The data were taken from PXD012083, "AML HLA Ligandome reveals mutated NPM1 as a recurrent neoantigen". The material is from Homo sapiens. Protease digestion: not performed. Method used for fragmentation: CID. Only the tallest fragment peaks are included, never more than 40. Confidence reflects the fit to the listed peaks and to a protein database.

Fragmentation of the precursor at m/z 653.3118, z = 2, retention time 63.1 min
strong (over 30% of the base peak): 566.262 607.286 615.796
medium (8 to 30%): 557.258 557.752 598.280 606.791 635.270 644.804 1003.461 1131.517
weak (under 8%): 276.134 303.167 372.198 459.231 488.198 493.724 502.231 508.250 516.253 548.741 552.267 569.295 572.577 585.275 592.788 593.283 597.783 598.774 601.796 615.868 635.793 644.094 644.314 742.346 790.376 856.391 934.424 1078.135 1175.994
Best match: RSGASGPENFQVG (0.99)
Elemental formula: C54H84N18O20
Theoretical neutral mass: 1304.6109 Da
Intensity explained: 82%
Bonds covered: 8 of 12
Precursor neutral mass: 1304.609 Da
Assigned peaks: 276.13 int FQ, 303.17 y3, 372.20 b4, 459.23 b5, 493.72 b10-NH3++, 502.23 b10++, 516.25 b6, 557.26 b11-H2O++, 557.75 b11-NH3++, 566.26 b11++, 606.79 b12-H2O++, 607.29 b12-NH3++, 615.80 b12++, 644.31 p-H2O++, 644.80 p-NH3++, 742.35 b8, 790.38 y7, 856.39 b9, 934.42 y9, 1003.46 b10, 1131.52 b11